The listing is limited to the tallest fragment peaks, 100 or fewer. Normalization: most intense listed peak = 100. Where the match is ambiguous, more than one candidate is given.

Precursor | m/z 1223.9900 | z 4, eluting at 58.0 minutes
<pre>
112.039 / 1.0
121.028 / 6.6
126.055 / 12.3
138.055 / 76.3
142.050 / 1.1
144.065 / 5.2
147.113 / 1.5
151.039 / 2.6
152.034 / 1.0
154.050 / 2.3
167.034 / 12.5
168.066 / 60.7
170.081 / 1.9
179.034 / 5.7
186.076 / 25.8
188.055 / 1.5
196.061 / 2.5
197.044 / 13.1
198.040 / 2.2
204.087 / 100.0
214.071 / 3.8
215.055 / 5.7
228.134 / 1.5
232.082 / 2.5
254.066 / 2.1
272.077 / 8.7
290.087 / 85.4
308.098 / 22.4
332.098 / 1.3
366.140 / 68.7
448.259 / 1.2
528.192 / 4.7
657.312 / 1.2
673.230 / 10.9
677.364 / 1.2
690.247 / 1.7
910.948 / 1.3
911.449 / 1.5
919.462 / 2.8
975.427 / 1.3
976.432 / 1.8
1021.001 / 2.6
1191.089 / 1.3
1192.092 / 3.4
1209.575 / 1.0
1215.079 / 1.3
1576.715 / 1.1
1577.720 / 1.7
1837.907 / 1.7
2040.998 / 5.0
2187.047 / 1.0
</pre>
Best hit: NLINDYVSN(+3055.04)QTQGMIK - 0.90
Mods: an N-glycan of composition HexNAc5Hex6Fuc1NeuGc3 on N9
Monoisotopic mass: 4891.9467 Da
Error: -3.2 ppm
Share of listed intensity explained: 79%
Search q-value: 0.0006
From protein: Serine protease inhibitor A3K (Serpina3k, P07759)
Location: 177-192
Order not shown by the fragments: N1-L2, I3-Q10, T11-Q12, G13-I15
Assignments: ox HexNAc fragment at 138.055 | ox HexNAc fragment at 144.065 | y1 at 147.113 | ox HexNAc-2H2O at 168.066 | ox HexNAc-H2O at 186.076 | ox HexNAc at 204.087 | b2 at 228.134 | ox NeuGc-H2O at 290.087 | ox NeuGc at 308.098 | ox HexHexNAc at 366.140 | y4 at 448.259 | ox Hex2HexNAc at 528.192 | y6 at 677.364 | Y1++ at 1021.001 | Y0 at 1837.907 | Y1 at 2040.998 | Y1+Fuc at 2187.047

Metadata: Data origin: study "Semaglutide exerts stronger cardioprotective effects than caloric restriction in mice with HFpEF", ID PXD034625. Species sampled: Mus musculus. Aged female mice were fed a high-fat diet with angiotensin II infusion to model HFpEF, then treated with semaglutide, vehicle or pair feeding, and compared with chow controls. Left ventricle and plasma proteomes were measured. Conditions of this sample: material: blood plasma. Proteolysis: trypsin. Precursors were fragmented using HCD.